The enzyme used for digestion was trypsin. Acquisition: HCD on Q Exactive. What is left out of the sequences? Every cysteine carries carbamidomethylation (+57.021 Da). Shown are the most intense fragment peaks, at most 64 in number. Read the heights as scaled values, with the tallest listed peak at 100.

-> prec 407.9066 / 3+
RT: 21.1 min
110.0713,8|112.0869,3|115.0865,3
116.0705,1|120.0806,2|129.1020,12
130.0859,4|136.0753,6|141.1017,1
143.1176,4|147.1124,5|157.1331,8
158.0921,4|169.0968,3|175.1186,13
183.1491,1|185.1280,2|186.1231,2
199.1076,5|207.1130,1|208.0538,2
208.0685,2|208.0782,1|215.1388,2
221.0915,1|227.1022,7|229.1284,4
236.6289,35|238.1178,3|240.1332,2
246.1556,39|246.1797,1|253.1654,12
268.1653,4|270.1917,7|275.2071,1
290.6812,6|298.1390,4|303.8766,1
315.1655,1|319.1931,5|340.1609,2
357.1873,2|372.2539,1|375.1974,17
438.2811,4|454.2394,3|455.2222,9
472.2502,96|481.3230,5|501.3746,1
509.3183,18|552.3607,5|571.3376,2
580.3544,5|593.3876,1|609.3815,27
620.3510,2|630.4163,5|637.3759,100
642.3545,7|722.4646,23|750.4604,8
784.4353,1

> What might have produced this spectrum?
{"LRPAAAGLPEAR": "almost certain"}

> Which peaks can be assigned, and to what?
y1	175.1186
y2	246.1556
y3	375.1974
y4	472.2502
y4++	236.6289
y6	642.3545
y8	784.4353
b2	270.1917
b4	438.2811
b5	509.3183
b6	580.3544
b6++	290.6812
b7	637.3759
b7++	319.1931
b8	750.4604
y1-NH3	158.0921
y2-NH3	229.1284
y3-H2O	357.1873
y4-H2O	454.2394
y4-NH3	455.2222
b2-NH3	253.1654
b7-NH3	620.3510
a5	481.3230
a6	552.3607
a7	609.3815
a8	722.4646
PA-CO internal	141.1017
PA internal	169.0968
PE-CO internal	199.1076
PE internal	227.1022
PAA internal	240.1332
GLP internal	268.1653
PEA internal	298.1390
R-NH3 immonium	112.0869

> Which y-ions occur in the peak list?
y1, y2, y3, y4, y6 and y8.

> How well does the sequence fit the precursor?
With a calculated m/z of 407.9069, the error comes to -0.8 ppm.

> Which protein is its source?
ATP-binding cassette sub-family B member 10, mitochondrial (ABCB10, Q9NRK6), residues 147 to 158.

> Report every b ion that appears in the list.
b2, b4, b5, b6, b7 and b8.